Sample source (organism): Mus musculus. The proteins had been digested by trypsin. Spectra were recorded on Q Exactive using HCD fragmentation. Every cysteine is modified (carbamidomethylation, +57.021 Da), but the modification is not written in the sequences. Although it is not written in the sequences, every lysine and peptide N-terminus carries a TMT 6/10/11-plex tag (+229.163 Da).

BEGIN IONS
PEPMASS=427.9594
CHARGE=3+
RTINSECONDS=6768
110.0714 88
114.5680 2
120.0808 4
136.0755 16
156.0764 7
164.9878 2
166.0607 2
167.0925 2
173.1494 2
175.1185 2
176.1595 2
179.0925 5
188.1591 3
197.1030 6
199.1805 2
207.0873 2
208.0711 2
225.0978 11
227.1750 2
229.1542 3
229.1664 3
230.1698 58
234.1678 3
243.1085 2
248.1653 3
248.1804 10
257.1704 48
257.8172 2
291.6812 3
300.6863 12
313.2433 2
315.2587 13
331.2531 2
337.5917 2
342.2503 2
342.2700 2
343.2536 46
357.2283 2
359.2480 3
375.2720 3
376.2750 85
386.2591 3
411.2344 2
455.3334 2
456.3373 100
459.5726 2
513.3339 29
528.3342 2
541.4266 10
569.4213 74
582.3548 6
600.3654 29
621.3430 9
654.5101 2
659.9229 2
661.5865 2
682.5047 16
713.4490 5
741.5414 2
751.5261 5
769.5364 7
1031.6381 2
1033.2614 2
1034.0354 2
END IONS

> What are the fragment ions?
376.2750 (y1 +K) | 513.3339 (y2 +H) | 257.1704 (y2^2) | 600.3654 (y3 +S) | 300.6863 (y3^2) | 713.4490 (y4 +L) | 357.2283 (y4^2) | 343.2536 (b1 +L) | 456.3373 (b2 +L) | 569.4213 (b3 +L) | 682.5047 (b4 +L) | 769.5364 (b5 +S) | 359.2480 (y1-NH3) | 582.3548 (y3-H2O) | 291.6812 (y3-H2O^2) | 751.5261 (b5-H2O) | 315.2587 (a1) | 541.4266 (a3) | 654.5101 (a4) | 741.5414 (a5) | 197.1030 (internal SH-CO) | 199.1805 (internal LL-CO) | 207.0873 (internal SH-H2O) | 225.0978 (internal SH) | 227.1750 (internal LL) | 110.0714 (imm. H) | 230.1698 (tag ion)

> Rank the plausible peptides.
LLLLSHK (99%)

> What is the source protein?
TLC domain-containing protein 2 (Tlcd2, Q8VC26), residues 149 to 155.